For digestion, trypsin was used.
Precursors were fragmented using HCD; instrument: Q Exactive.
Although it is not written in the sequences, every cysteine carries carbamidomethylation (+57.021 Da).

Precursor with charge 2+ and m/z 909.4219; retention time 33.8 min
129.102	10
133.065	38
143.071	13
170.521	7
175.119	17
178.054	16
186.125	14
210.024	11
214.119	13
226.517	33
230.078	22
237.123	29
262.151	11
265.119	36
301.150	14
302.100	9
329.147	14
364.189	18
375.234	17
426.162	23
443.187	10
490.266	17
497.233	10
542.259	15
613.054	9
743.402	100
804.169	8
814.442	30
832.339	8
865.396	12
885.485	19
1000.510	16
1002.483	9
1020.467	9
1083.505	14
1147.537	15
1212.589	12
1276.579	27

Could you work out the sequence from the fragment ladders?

For precursor m/z 909.4219 and charge 2+: neutral mass 1816.829 Da.

y ions, from the C-terminus, starting at water plus a proton (19.018):
y1 175.119: +156.101 = R
y2 262.151: +87.032 = S
y3 375.234: +113.083 = L/I
y4 490.266: +115.032 = D
y ion 743.402: +253.136 = possibly P + R (order not shown)
y ion 814.442: +71.040 = A
y ion 885.485: +71.043 = A
y ion 1000.510: +115.025 = D
y ion 1147.537: +147.027 = M(+15.99)
y ion 1276.579: +129.042 = E
Intact peptide (MH+) less the final y ion: 541.26 = a gap, left open

b series from the N-terminal end, starting value H+ (1.007):
b ion 230.078: +229.071 = possibly D + N (order not shown)
b ion 329.147: +99.069 = V
b ion 443.187: +114.040 = N
b ion 542.259: +99.072 = V

These steps get as far as <229.071>VNVEM[+15.9949]DAA<253.136>DLSR, leaving the gaps open. L = Leu or Ile.

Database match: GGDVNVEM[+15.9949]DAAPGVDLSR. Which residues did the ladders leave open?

- GGD: calculated 229.070, observed 229.071
- PGV: calculated 253.143, observed 253.136
Calculated mass 1816.826 Da; observed 1816.829 Da.

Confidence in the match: 99%
Peak identities: 175.12 -> y1 +R, 262.15 -> y2 +S, 375.23 -> y3 +L, 490.27 -> y4 +D, 743.40 -> y7 +PGV, 814.44 -> y8 +A, 885.49 -> y9 +A, 1000.51 -> y10 +D, 1147.54 -> y11 +M[+15.9949], 1276.58 -> y12 +E, 230.08 -> b3 +GGD, 329.15 -> b4 +V, 443.19 -> b5 +N, 542.26 -> b6 +V, 1212.59 -> y12-CH4SO, 426.16 -> b5-NH3, 301.15 -> a4, 186.13 -> int. VN-CO, 214.12 -> int. VN